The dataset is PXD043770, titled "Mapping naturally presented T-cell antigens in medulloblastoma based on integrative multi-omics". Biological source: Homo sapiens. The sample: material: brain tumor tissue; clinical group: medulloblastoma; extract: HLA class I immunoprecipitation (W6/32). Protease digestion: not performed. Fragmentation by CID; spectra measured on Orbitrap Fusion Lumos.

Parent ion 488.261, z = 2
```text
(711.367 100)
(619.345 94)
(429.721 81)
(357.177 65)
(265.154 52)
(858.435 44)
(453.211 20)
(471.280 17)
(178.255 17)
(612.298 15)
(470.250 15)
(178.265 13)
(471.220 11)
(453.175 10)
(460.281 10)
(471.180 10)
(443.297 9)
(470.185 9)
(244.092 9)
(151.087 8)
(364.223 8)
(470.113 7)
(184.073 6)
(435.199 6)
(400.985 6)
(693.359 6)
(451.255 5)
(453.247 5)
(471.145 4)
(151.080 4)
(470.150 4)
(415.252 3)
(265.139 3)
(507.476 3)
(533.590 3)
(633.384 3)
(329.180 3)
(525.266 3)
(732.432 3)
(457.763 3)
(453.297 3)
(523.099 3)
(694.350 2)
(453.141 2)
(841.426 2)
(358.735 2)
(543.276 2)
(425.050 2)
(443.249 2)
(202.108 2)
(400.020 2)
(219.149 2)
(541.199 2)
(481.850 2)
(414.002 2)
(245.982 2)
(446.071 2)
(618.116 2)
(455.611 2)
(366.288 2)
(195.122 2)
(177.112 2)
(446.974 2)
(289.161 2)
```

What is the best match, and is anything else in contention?
  NEIPASVFV (very strong, 99%)

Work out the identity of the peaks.
b7 (711.367) | y6 (619.345) | b3 (357.177) | y2 (265.154) | b8 (858.435) | b6 (612.298) | b2 (244.092) | y3 (364.223) | b7-H2O (693.359) | y4 (451.255) | a3 (329.180) | b5 (525.266) | y7 (732.432)

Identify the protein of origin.
Caveolae-associated protein 2 (CAVIN2, O95810), residues 164 to 172.

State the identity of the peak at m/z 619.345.
m/z 619.345 is assigned as y6, that is, the last 6 residues (PASVFV), charge 1+.